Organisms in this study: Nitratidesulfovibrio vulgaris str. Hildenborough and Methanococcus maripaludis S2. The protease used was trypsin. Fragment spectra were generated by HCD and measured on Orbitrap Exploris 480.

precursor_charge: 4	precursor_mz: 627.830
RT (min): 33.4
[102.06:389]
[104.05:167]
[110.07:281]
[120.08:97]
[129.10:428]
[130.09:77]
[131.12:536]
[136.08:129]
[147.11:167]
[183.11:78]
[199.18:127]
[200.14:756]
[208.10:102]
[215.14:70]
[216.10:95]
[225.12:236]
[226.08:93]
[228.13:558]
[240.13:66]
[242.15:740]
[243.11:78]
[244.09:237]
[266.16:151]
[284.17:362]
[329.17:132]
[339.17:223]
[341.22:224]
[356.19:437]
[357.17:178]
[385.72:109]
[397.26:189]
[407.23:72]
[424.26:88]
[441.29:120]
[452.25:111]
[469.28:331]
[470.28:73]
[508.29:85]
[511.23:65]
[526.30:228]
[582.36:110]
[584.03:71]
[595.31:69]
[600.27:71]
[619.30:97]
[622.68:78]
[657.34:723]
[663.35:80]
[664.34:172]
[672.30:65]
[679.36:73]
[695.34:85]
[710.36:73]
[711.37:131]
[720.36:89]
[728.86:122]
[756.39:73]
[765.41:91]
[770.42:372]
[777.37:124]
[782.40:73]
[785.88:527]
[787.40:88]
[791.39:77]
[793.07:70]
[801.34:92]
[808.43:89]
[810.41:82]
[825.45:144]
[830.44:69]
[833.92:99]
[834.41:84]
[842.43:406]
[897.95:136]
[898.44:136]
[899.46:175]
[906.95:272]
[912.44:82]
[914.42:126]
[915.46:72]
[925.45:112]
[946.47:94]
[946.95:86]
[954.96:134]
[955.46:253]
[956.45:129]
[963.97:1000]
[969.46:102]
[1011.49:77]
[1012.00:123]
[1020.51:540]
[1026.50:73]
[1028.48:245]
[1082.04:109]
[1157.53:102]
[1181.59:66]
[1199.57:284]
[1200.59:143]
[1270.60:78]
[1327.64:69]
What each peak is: 147.11: y1; 284.17: y2; 397.26: y3; 526.30: y4; 657.34: y5; 329.17: y5++; 770.42: y6; 385.72: y6++; 899.46: y7; 1199.57: y10; 664.34: y11++; 728.86: y12++; 785.88: y13++; 842.43: y14++; 906.95: y15++; 963.97: y16++; 1020.51: y17++; 756.39: y19+++; 242.15: b2; 356.19: b3; 469.28: b4; 582.36: b5; 825.45: b7; 1181.59: b20++; 129.10: y1-H2O; 130.09: y1-NH3; 266.16: y2-H2O; 508.29: y4-H2O; 1011.49: y8-NH3; 777.37: y13-NH3++; 898.44: y15-NH3++; 954.96: y16-H2O++; 955.46: y16-NH3++; 1012.00: y17-NH3++; 225.12: b2-NH3; 339.17: b3-NH3; 452.25: b4-NH3; 808.43: b7-NH3; 200.14: int NL-CO; 216.10: int NE-CO; 226.08: int NE-H2O; 228.13: int NL; 243.11: int QN; 244.09: int NE; 341.22: int NLI; 357.17: int INE; 102.06: E immonium; 104.05: M immonium; 110.07: H immonium
Match: LQNLINELNEKGNEEIMELHK [99%]
Chemical formula: C107H178N30O37S | Share of listed intensity explained: 71% | Bond coverage: 17 of 20 | Organism: Methanococcus maripaludis | Precursor neutral mass: 2507.291 Da